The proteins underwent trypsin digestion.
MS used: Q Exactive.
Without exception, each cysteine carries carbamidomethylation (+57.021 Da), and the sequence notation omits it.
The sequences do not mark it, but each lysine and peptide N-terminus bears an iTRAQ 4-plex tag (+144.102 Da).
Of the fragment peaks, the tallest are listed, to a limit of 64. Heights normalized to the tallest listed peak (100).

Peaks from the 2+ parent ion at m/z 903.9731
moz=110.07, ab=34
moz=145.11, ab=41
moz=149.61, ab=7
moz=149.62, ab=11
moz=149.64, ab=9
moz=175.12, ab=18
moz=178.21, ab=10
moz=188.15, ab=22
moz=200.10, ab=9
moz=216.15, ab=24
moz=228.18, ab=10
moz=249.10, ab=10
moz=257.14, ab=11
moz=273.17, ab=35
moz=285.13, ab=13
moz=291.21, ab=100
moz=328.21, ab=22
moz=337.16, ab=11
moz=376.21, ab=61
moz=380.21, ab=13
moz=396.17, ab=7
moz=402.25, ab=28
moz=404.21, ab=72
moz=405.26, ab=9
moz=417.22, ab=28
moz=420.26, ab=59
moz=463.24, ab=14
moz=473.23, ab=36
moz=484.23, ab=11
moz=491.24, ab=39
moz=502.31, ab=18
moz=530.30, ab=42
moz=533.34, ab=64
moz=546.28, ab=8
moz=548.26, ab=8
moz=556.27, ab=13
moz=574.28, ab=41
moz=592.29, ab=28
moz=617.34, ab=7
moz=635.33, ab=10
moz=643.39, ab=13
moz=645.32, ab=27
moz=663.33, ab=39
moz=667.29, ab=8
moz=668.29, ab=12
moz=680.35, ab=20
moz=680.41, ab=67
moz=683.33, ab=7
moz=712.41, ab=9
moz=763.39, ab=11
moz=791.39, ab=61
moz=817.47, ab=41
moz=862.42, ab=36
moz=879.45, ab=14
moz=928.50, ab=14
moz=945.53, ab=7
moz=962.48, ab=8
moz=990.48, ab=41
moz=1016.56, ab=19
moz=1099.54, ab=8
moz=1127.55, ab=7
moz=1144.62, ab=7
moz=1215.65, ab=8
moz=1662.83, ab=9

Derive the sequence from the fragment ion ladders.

Precursor at m/z 903.9731 and 2+, hence neutral mass 1805.932 Da.

y series, C-terminal residue first, counted from water plus a proton (19.018):
y1 291.21: +272.19 = K(+144.10)
y2 420.26: +129.05 = E
y3 533.34: +113.08 = L/I
y4 680.41: +147.07 = F
y5 817.47: +137.06 = H
y6 945.53: +128.06 = Q
y7 1016.56: +71.03 = A
y8 1144.62: +128.06 = Q
y9 1215.65: +71.03 = A
The last y ion falls 591.29 short of MH+, which corresponds to a gap, left open

b ladder as read from the N-terminus, with a proton (1.007) as the base:
b1 216.15: +215.14 = A with the terminal +144.10
b2 273.17: +57.02 = G
b3 404.21: +131.04 = M
b4 491.24: +87.03 = S
b5 592.29: +101.05 = T
b6 663.33: +71.04 = A
b7 791.39: +128.06 = Q
b8 862.42: +71.03 = A
b9 990.48: +128.06 = Q
b10 1127.55: +137.07 = H

The sequence assigned to this spectrum is AGMSTAQAQHFLEK, and its computed mass is 1805.934 Da. Telling L from I takes more than these masses.

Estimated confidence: 99%
Identified fragments:
- H immonium, 110.07
- tag ion, 145.11
- a(1), 188.15
- internal AQ, 200.10
- b(1), 216.15
- internal HF-CO, 257.14
- b(2), 273.17
- internal HF, 285.13
- y(1), 291.21
- internal AQH, 337.16
- a(3), 376.21
- y(2)-H2O, 402.25
- b(3), 404.21
- y(2), 420.26
- a(4), 463.24
- b(4)-H2O, 473.23
- internal AQHF, 484.23
- b(4), 491.24
- y(3), 533.34
- b(5)-H2O, 574.28
- b(5), 592.29
- a(6), 635.33
- b(6)-H2O, 645.32
- b(6), 663.33
- y(4), 680.41
- a(7), 763.39
- b(7), 791.39
- y(5), 817.47
- b(8), 862.42
- y(6)-NH3, 928.50
- y(6), 945.53
- a(9), 962.48
- b(9), 990.48
- y(7), 1016.56
- a(10), 1099.54
- b(10), 1127.55
- y(8), 1144.62
- y(9), 1215.65